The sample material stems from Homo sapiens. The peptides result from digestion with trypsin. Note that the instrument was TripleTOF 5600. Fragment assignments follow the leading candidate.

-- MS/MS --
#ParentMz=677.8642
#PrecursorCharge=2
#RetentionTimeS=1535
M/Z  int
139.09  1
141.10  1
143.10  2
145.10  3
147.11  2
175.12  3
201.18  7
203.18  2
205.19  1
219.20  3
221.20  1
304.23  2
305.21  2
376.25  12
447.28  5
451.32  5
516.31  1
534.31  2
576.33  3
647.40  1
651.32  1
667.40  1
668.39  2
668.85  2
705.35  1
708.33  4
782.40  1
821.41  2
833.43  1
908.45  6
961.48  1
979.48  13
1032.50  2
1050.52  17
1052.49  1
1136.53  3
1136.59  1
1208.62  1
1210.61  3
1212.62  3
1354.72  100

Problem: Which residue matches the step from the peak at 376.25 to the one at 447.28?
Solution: The distance between the peaks is 71.03, which fits the residue mass of alanine (A), 71.04.

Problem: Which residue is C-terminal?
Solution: The residue is arginine (R).

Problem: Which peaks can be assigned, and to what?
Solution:
y1 +R	175.12
y6	651.32
y7 +G	708.33
y8 +L	821.41
y9 +S	908.45
y10 +A	979.48
b1 +[iTRAQ8plex]-A	376.25
b2 +A	447.28
b4 +SL	647.40
y10-H2O	961.48
b3-H2O	516.31
p-H2O 2+	668.85
p	1354.72

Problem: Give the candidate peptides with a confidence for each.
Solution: [iTRAQ8plex]-AASLGSSQSSR
Match confidence: confident

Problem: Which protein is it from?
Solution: Isoform 5 of Calpastatin (CAST, P20810-5), residues 49 to 59.

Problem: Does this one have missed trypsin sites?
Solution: Count: 0.